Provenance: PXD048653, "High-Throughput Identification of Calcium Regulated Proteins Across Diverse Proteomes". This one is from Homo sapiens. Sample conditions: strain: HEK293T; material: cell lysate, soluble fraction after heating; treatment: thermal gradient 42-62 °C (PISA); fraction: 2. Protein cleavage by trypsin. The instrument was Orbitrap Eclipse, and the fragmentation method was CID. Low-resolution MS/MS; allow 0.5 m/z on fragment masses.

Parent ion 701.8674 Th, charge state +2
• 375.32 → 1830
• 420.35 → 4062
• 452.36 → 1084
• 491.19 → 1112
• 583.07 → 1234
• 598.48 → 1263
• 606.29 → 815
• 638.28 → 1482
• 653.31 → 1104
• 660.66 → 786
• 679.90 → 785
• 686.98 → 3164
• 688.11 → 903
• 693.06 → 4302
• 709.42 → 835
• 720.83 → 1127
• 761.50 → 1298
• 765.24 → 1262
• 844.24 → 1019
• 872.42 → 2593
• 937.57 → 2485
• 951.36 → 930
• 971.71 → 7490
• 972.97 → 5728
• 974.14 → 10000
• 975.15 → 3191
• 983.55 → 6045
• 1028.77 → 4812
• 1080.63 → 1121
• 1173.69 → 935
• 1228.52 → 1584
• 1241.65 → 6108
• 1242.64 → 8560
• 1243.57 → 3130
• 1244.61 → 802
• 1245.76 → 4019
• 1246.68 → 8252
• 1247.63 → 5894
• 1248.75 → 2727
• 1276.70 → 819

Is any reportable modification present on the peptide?
Yes. Modification list: a TMTpro tag on the N-terminus.

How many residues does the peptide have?
The peptide has 9 residues.

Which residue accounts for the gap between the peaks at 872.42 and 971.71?
The observed gap, 99.29, agrees with the residue mass of valine (V), 99.07.

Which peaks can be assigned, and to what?
765.24: y(6), 983.55: y(8), 420.35: b(1), 491.19: b(2), 638.28: b(3), 709.42: b(4), 872.42: b(5), 971.71: b(6), 1228.52: b(8), 693.06: parent-H2O(2+)

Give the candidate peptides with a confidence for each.
(tmtpro)-DAFAYVQER - 99%

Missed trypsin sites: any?
The peptide contains none.

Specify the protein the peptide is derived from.
Serine/threonine/tyrosine-interacting protein (STYX, Q8WUJ0), residues 145 to 153.

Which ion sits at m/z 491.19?
You are looking at b(2) at m/z 491.19, which corresponds to the first 2 residues (DA), charge 1+.